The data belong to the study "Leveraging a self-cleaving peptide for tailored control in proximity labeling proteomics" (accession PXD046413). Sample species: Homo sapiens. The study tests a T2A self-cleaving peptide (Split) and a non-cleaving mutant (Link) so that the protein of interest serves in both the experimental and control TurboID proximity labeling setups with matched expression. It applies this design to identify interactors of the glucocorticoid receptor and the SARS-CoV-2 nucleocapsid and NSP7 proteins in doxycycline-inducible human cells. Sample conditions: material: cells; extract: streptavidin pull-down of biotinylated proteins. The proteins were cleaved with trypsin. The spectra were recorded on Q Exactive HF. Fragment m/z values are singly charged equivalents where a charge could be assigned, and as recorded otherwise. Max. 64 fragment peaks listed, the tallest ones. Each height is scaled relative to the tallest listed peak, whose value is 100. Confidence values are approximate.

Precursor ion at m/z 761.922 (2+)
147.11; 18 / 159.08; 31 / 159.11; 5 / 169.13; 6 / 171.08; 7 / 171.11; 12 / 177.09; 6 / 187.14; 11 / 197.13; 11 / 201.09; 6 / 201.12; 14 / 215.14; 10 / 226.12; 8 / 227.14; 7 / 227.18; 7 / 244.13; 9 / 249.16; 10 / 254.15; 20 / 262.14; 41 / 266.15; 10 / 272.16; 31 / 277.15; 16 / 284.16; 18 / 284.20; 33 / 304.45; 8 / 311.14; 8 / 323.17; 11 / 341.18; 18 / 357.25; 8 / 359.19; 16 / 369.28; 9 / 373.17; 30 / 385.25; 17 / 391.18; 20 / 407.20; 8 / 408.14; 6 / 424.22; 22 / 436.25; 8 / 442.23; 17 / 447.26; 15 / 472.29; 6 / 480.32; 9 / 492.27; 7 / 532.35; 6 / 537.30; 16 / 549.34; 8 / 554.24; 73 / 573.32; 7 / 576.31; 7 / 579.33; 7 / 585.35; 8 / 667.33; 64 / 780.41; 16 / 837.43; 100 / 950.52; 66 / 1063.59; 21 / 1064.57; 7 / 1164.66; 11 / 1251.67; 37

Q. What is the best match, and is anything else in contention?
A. TGLSTLLGILYEDK
Estimated probability: 99%
Next best: none

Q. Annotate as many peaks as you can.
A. 147.11 y1; 159.08 b2; 171.11 int GL; 187.14 int TL-CO; 197.13 int TL-H2O; 201.12 int LS; 215.14 int TL; 227.18 int LL; 244.13 y2-H2O; 249.16 int LY-CO; 254.15 b3-H2O; 262.14 y2; 272.16 b3; 277.15 int LY; 284.20 int LLG; 341.18 b4-H2O; 359.19 b4; 373.17 y3-H2O; 385.25 int TLLG; 391.18 y3; 408.14 int YED; 442.23 b5-H2O; 447.26 int GILY; 554.24 y4; 573.32 b6; 667.33 y5; 780.41 y6; 837.43 y7; 950.52 y8; 1063.59 y9; 1164.66 y10; 1251.67 y11

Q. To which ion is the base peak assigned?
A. Peak m/z 837.43 -> y7: the last 7 residues (GILYEDK), charge 1+.

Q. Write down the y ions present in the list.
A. y1, y2, y3, y4, y5, y6, y7, y8, y9, y10 and y11.

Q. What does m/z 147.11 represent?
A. The ion y1 gives the peak at m/z 147.11; it corresponds to the last residue (K), charge 1+.

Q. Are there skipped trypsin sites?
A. There are none.